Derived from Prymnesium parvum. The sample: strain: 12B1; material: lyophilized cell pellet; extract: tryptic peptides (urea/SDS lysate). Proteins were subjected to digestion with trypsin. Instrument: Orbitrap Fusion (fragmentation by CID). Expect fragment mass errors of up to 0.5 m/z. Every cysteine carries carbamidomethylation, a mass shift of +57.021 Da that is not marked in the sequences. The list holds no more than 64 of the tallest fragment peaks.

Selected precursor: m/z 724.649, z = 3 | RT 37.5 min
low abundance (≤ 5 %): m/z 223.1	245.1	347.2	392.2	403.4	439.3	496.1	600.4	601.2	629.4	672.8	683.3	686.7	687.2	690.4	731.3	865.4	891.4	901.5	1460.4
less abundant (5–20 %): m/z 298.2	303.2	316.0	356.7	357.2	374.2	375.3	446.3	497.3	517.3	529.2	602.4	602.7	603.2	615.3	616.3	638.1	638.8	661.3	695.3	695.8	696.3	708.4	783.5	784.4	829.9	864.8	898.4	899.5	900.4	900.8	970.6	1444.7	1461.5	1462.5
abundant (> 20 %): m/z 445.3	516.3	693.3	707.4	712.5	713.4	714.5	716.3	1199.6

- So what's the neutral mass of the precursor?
  2170.925 Da, calculated as (m/z − 1.00728) × 3.

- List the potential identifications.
  QRDEAEDDDEADAPVAAAQR 0.99

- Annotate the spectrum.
  223.1 is y4(2+); 303.2 is y2; 357.2 is y3-17; 374.2 is y3; 392.2 is y8(2+); 445.3 is y4; 516.3 is y5; 517.3 is y5 iso1; 529.2 is b4; 600.4 is b5; 602.4 is b10(2+); 615.3 is y6; 638.1 is b11(2+); 695.3 is b12(2+); 712.5 is y7; 713.4 is y14-18(2+); 783.5 is y8; 898.4 is y9; 1460.4 is b13